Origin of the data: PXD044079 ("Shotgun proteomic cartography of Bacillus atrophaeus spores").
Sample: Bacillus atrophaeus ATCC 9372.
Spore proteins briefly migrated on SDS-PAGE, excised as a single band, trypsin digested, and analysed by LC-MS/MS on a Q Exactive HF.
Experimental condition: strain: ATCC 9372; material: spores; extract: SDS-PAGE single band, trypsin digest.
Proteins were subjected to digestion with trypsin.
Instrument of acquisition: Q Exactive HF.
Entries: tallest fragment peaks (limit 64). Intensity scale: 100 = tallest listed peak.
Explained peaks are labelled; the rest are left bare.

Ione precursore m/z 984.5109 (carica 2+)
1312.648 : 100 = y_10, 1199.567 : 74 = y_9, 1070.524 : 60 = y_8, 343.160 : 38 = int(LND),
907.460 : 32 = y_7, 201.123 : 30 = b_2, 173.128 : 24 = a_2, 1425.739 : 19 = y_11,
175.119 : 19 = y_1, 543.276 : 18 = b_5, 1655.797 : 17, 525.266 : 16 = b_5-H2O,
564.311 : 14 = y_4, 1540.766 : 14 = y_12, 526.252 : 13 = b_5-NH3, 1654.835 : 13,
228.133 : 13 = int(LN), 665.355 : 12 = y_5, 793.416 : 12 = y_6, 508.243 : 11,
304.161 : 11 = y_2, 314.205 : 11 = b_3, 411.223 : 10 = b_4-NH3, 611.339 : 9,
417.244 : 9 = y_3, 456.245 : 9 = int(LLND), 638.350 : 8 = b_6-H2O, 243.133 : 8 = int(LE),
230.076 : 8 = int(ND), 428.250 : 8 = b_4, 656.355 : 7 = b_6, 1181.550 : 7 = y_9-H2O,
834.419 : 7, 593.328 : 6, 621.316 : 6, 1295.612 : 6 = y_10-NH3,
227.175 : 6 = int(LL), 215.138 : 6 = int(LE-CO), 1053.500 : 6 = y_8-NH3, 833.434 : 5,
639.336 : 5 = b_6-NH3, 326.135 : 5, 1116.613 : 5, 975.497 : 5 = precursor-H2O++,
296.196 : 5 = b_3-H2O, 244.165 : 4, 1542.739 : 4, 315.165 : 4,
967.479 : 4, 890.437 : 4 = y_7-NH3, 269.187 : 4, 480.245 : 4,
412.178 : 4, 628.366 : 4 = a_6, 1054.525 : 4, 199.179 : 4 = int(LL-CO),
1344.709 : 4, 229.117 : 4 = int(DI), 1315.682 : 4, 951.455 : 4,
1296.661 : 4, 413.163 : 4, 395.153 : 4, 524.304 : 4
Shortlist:
  SLLNDILEYNQTFIER [firm, 99%]
Modifications: none | Chemical formula: C88H138N22O29 | Theoretical neutral mass: 1967.0000 Da | Explained intensity: 82% | Bonds covered: 14 of 15 | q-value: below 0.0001 | Species: Bacillus atrophaeus | Order not fixed by the main ion series: S1-L2